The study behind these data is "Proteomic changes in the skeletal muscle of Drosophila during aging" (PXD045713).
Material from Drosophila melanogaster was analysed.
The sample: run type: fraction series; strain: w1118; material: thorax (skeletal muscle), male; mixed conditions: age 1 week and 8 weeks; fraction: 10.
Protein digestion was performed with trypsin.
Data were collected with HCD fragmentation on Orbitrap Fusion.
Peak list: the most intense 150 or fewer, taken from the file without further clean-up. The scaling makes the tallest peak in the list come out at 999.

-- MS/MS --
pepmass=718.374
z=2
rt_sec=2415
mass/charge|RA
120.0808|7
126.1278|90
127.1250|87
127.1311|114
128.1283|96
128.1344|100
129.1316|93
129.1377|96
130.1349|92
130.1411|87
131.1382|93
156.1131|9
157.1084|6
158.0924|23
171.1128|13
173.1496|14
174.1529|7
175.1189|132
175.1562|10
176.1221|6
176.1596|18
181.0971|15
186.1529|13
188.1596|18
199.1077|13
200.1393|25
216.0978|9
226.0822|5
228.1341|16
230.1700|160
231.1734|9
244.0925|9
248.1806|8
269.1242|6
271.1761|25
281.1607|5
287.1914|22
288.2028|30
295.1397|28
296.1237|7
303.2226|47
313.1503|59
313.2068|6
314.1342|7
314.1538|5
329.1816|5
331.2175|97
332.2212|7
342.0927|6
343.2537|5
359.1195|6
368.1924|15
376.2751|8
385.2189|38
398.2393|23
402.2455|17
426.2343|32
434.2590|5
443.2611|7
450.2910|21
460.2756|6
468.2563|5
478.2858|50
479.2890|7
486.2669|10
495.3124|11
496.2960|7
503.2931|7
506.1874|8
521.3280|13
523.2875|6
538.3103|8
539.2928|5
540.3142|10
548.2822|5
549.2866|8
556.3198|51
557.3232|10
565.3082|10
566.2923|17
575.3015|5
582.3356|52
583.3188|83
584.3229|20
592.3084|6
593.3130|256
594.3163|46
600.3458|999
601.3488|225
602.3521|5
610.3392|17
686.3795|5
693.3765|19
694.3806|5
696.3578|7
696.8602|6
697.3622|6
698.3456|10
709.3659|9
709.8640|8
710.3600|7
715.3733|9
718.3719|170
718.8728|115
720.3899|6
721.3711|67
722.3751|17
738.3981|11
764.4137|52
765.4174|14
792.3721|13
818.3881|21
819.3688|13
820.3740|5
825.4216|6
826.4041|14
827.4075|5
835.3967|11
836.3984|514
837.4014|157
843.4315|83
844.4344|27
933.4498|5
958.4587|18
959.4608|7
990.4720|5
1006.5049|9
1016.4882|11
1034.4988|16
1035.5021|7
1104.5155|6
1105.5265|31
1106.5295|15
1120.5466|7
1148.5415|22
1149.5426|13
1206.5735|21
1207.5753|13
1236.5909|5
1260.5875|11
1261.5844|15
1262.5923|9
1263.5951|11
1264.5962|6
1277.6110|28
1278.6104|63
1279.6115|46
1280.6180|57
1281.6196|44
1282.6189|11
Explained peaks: 600.3458 (y5); 836.3984 (b5); 593.3130 (b3); 601.3488 (y5 isotope); 718.3719 (prec^2); 230.1700 (tag ion); 837.4014 (b5 isotope); 175.1189 (y1); 718.8728 (prec^2 isotope); 127.1311 (tag reporter); 128.1344 (tag reporter); 331.2175 (b1); 128.1283 (tag reporter); 129.1377 (tag reporter); 129.1316 (tag reporter); 131.1382 (tag reporter); 130.1349 (tag reporter); 126.1278 (tag reporter); 127.1250 (tag reporter); 130.1411 (tag reporter); 583.3188 (y5-NH3); 843.4315 (y7); 721.3711 (b4); 313.1503 (internal-PTN); 582.3356 (y5-H2O); 478.2858 (b2); 303.2226 (a1); 594.3163 (b3 isotope); 385.2189 (y3-NH3); 426.2343 (internal-PTNL); 1105.5265 (y9); 288.2028 (y2); 295.1397 (internal-PTN-H2O); 844.4344 (y7 isotope); 271.1761 (y2-NH3); 200.1393 (internal-NL-CO); 158.0924 (y1-NH3); 1148.5415 (b8); 818.3881 (b5-H2O); 450.2910 (a2); 584.3229 (y5-NH3 isotope); 693.3765 (a4); 958.4587 (y8); 722.3751 (b4 isotope); 402.2455 (y3); 1034.4988 (b7); 228.1341 (internal-NL); 1106.5295 (y9 isotope); 181.0971 (internal-PT-H2O); 826.4041 (y7-NH3); 171.1128 (internal-PT-CO); 819.3688 (b5-NH3); 199.1077 (internal-PT); 1149.5426 (b8 isotope); 1016.4882 (b7-H2O); 698.3456 (y6-NH3); 486.2669 (y4-NH3); 709.3659 (prec-H2O^2); 244.0925 (internal-DQ); 231.1734 (tag ion isotope); 216.0978 (internal-TN); 1006.5049 (a7); 715.3733 (y6); 506.1874 (internal-FDQD); 709.8640 (prec-H2O^2 isotope); 332.2212 (b1 isotope); 479.2890 (b2 isotope); 120.0808 (imm(F)); 503.2931 (y4); 959.4608 (y8 isotope); 296.1237 (internal-DPT-H2O); 314.1342 (internal-DPT); 710.3600 (prec-H2O^2 2nd isotope); 1035.5021 (b7 isotope); 1120.5466 (a8); 825.4216 (y7-H2O); 460.2756 (b2-H2O); 359.1195 (internal-DQD); 157.1084 (y1-H2O); 176.1221 (y1 isotope); 933.4498 (b6); 329.1816 (internal-TNL); 575.3015 (b3-H2O); 314.1538 (internal-PTN isotope); 694.3806 (a4 isotope); 827.4075 (y7-NH3 isotope); 820.3740 (b5-NH3 isotope); 602.3521 (y5 2nd isotope)
Proposed sequence: [TMT6plex]-TFDQDPTNLR
Conf.: almost certain, 99%
Mods: a TMT 6/10/11-plex tag on the N-terminus
Chemical formula: C59[13C]4H99N16[15N]O21
Monoisotopic mass: 1434.7306 Da
Matched intensity: 85%
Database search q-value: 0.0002
Observed mass: 1434.733 Da